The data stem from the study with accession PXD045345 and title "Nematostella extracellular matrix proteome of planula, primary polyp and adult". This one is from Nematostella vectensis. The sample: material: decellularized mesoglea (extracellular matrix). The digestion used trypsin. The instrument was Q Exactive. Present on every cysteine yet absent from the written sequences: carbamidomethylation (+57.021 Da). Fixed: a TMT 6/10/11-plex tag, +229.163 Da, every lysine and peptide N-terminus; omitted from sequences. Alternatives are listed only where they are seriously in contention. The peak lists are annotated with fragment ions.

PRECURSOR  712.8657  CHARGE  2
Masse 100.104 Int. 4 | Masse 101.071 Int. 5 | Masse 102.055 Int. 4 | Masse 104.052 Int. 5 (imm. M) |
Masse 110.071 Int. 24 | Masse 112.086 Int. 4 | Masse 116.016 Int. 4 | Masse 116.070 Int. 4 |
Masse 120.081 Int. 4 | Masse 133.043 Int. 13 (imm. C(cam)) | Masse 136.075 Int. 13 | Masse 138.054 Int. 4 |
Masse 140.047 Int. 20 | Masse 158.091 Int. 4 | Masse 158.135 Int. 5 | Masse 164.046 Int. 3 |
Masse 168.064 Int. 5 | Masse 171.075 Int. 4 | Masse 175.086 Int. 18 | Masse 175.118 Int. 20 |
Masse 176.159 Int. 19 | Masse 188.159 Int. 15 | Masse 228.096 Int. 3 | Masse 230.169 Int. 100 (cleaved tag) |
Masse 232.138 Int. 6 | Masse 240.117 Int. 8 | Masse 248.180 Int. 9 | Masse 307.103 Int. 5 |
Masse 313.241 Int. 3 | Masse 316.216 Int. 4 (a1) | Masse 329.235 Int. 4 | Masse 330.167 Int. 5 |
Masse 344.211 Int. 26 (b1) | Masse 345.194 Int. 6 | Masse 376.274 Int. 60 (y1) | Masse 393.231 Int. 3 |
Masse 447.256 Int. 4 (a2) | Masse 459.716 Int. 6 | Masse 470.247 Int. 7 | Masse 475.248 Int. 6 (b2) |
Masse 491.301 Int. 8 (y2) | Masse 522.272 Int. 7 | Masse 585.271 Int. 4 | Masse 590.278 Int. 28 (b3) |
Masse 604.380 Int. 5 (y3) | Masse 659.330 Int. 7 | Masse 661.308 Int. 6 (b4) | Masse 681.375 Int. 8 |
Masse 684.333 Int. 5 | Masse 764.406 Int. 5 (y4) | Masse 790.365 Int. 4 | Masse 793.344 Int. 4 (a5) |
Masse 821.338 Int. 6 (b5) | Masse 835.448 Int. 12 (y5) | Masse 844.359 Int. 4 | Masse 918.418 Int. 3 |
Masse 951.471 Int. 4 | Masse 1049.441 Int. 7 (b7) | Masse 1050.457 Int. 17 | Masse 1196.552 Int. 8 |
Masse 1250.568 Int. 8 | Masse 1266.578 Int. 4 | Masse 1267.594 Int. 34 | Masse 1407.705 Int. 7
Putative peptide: NMDACLDK, almost certain
PTMs: only the fixed ones | Chemical formula: C53[13C]8H103N13[15N]2O19S2 | Observed mass: 1423.717 Da | Residues the ladder does not order: none